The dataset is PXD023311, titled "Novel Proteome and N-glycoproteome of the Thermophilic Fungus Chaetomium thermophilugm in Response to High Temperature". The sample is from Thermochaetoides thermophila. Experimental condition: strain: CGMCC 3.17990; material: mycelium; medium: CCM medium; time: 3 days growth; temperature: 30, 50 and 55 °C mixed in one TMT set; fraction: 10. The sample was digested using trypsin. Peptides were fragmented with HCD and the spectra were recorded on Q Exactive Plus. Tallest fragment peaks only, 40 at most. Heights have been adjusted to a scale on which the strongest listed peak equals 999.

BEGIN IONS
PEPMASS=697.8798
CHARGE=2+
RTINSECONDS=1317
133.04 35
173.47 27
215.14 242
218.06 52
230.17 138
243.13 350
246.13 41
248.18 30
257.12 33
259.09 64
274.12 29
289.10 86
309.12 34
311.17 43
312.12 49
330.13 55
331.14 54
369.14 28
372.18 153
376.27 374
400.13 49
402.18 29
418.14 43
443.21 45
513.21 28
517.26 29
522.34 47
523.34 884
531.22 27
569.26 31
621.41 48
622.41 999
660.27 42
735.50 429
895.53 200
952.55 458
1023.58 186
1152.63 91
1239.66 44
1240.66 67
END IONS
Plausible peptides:
1. LEEAGC[+57.0215]IVFK[+229.1629] - confident
Molecular formula: C60[13C]4H104N13[15N]O18S | Theoretical neutral mass: 1393.7478 Da | Mass error: -2.0 ppm | Share of listed intensity explained: 90% | Cleavages seen: 8 of 9 | Measured neutral mass: 1393.745 Da
Labelled peaks: 133.04: immonium C(cam), 215.14: a2, 218.06: int. GC[+57.0215], 230.17: tag ion, 243.13: b2, 246.13: int. C[+57.0215]I-CO, 259.09: int. EE, 274.12: int. C[+57.0215]I, 289.10: int. AGC[+57.0215], 312.12: int. EEA-H2O, 330.13: int. EEA, 331.14: int. GC[+57.0215]I, 372.18: b3, 376.27: y1, 402.18: int. AGC[+57.0215]I, 418.14: int. EAGC[+57.0215], 443.21: b4, 523.34: y2, 622.41: y3, 660.27: b6, 735.50: y4, 895.53: y5, 952.55: y6, 1023.58: y7, 1152.63: y8